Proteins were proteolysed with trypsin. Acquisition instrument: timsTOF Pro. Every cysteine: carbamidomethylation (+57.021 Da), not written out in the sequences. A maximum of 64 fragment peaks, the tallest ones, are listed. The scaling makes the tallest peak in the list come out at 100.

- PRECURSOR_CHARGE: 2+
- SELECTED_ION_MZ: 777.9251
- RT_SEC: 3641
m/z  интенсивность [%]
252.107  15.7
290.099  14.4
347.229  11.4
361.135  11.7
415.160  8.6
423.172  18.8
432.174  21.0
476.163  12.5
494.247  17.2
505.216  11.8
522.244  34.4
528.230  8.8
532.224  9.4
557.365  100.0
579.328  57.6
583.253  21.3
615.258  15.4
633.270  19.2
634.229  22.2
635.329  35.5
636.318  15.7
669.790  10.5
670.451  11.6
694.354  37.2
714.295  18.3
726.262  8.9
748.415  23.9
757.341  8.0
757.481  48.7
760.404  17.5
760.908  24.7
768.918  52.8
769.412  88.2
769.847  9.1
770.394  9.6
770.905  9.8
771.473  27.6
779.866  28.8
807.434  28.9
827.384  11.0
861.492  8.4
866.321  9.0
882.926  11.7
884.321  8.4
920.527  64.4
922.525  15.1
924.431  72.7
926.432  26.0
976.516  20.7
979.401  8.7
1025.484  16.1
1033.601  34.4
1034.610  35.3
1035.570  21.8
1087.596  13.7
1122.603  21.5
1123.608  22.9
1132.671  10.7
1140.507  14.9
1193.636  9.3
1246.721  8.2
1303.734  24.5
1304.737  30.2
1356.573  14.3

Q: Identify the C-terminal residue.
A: It is arginine (R).

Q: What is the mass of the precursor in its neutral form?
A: 1553.836 Da; that is (m/z − 1.00728) times 2.

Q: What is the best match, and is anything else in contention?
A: HNGNVLLLDYIQR (0.99)

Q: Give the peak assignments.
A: 252.107 = b2, 423.172 = b4, 494.247 = a5, 505.216 = b5-NH3, 522.244 = b5, 579.328 = y4, 635.329 = b6, 694.354 = y5, 748.415 = b7, 768.918 = p-H2O++, 769.412 = p-NH3++, 807.434 = y6, 861.492 = b8, 920.527 = y7, 976.516 = b9, 1033.601 = y8, 1034.610 = y8 isotope, 1132.671 = y9, 1246.721 = y10, 1303.734 = y11, 1304.737 = y11 isotope

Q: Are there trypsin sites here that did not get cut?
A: Missed sites: 0.

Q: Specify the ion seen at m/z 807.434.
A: You are looking at y6 at m/z 807.434, which corresponds to the last 6 residues (LDYIQR), charge 1+.

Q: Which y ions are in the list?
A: y4, y5, y6, y7, y8, y9, y10 and y11.